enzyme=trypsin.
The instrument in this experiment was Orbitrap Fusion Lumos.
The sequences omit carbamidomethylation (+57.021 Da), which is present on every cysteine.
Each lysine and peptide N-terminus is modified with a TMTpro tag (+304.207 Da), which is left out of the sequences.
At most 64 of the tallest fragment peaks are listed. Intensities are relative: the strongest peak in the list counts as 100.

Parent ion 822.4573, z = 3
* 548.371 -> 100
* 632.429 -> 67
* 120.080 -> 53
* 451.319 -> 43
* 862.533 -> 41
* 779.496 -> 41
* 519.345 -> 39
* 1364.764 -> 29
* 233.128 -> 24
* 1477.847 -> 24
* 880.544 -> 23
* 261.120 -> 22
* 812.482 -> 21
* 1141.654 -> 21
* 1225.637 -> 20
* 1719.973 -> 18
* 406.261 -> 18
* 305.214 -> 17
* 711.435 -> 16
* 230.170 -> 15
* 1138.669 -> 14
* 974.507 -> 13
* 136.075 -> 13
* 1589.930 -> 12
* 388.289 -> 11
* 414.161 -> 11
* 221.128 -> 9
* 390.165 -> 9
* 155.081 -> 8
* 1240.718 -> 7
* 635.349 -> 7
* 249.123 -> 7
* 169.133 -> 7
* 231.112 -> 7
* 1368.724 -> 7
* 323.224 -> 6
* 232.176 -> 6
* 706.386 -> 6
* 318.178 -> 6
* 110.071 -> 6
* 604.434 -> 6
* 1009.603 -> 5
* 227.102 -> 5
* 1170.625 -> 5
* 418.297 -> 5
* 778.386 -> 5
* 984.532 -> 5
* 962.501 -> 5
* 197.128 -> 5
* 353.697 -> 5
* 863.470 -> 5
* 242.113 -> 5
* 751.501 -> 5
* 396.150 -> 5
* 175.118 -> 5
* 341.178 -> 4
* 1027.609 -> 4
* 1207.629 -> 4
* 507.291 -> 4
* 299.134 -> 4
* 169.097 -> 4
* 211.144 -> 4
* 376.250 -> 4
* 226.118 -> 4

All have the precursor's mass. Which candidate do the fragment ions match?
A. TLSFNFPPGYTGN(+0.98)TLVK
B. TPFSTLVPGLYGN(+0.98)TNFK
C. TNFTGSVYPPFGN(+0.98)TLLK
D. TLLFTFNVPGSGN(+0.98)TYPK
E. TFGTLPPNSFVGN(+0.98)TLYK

Candidate D. Series b and y, matched ions: 3 for A, 2 for B, 3 for C, 14 for D and 2 for E.

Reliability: firm
Peak identities: 120.080 = immonium F; 136.075 = immonium Y; 155.081 = internal PG; 169.133 = internal VP-CO; 197.128 = internal VP; 221.128 = internal FT-CO; 231.112 = internal FT-H2O; 233.128 = internal YP-CO; 242.113 = internal PGS; 249.123 = internal FT; 261.120 = internal YP; 299.134 = internal PGSG; 305.214 = whole tag; 406.261 = b1; 414.161 = internal PGSGN(+0.98); 451.319 = y1; 519.345 = b2; 548.371 = y2; 604.434 = a3; 632.429 = b3; 711.435 = y3; 751.501 = a4; 779.496 = b4; 812.482 = y4; 862.533 = b5-H2O; 880.544 = b5; 984.532 = y6; 1009.603 = b6-H2O; 1027.609 = b6; 1141.654 = b7; 1207.629 = y9-H2O; 1225.637 = y9; 1240.718 = b8